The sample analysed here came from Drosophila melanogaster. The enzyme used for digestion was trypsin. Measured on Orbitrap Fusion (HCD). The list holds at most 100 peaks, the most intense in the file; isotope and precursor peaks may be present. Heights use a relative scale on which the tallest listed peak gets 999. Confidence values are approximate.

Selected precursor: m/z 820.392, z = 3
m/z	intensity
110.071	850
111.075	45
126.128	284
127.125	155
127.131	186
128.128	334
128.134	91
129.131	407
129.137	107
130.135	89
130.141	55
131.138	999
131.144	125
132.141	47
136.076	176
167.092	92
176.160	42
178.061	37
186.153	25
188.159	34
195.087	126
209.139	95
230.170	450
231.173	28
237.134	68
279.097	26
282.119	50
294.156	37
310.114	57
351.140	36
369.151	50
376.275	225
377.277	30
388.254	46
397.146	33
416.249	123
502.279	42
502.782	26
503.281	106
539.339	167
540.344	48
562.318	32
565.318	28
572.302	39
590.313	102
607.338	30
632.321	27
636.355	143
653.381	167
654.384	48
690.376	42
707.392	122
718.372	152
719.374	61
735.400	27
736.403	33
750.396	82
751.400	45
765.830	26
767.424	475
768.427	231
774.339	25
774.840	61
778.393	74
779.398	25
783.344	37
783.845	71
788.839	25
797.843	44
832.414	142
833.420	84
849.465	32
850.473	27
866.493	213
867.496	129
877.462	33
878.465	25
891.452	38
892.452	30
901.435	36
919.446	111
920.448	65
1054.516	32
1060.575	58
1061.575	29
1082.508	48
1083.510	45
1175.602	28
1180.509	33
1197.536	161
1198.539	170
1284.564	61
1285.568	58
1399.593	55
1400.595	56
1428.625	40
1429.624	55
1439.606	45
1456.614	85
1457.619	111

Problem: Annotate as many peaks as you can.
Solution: 376.275 (y_1 +K[TMT6plex]); 539.339 (y_2 +Y); 653.381 (y_3 +N); 767.424 (y_4 +N); 866.493 (y_5 +V); 502.279 (y_6^2 +H); 1060.575 (y_7 +G); 1175.602 (y_8 +N[Deamidated]); 416.249 (b_1 +[TMT6plex]-W); 503.281 (b_2 +S); 590.313 (b_3 +S); 718.372 (b_4 +Q); 832.414 (b_5 +N); 919.446 (b_6 +S); 1082.508 (b_7 +Y); 1197.536 (b_8 +D); 1284.564 (b_9 +S); 1399.593 (b_10 +N[Deamidated]); 1456.614 (b_11 +G); 636.355 (y_3-17); 750.396 (y_4-17); 849.465 (y_5-17); 572.302 (b_3-18); 901.435 (b_6-18); 1180.509 (b_8-17); 388.254 (a_1); 562.318 (a_3); 690.376 (a_4); 891.452 (a_6); 1054.516 (a_7); 1428.625 (a_11); 167.092 (internal GH-28); 195.087 (internal GH); 209.139 (internal HV-28); 237.134 (internal HV); 279.097 (internal YD); 294.156 (internal GHV); 310.114 (internal N[Deamidated]GH); 397.146 (internal SN[Deamidated]GH); 110.071 (H immonium); 136.076 (Y immonium); 230.170 (cleaved tag); 126.128 (reporter ion); 127.125 (reporter ion); 127.131 (reporter ion); 128.128 (reporter ion); 128.134 (reporter ion); 129.131 (reporter ion); 129.137 (reporter ion); 130.135 (reporter ion); 130.141 (reporter ion); 131.138 (reporter ion); 131.144 (reporter ion); 111.075 (H immonium 13C); 132.141 (reporter ion 13C); 231.173 (cleaved tag 13C); 377.277 (y_1 13C); 502.782 (y_6^2 13C); 540.344 (y_2 13C); 654.384 (y_3 13C); 719.374 (b_4 13C); 751.400 (y_4-17 13C); 768.427 (y_4 13C); 833.420 (b_5 13C); 850.473 (y_5-17 13C); 867.496 (y_5 13C); 892.452 (a_6 13C); 920.448 (b_6 13C); 1061.575 (y_7 13C); 1083.510 (b_7 13C); 1198.539 (b_8 13C); 1285.568 (b_9 13C); 1400.595 (b_10 13C); 1429.624 (a_11 13C); 1457.619 (b_11 13C)

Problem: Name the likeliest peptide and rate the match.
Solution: [TMT6plex]-WSSQNSYDSN[Deamidated]GHVNNYK[TMT6plex] (0.99)

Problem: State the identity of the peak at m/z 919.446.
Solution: Assignment for m/z 919.446: b_6, i.e. the first 6 residues (WSSQNS), charge 1+.

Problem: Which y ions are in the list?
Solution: y1, y2, y3, y4, y5, y6, y7 and y8.

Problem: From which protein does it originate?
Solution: Fondue, isoform B (fon, Q9VIX7), residues 522 to 538.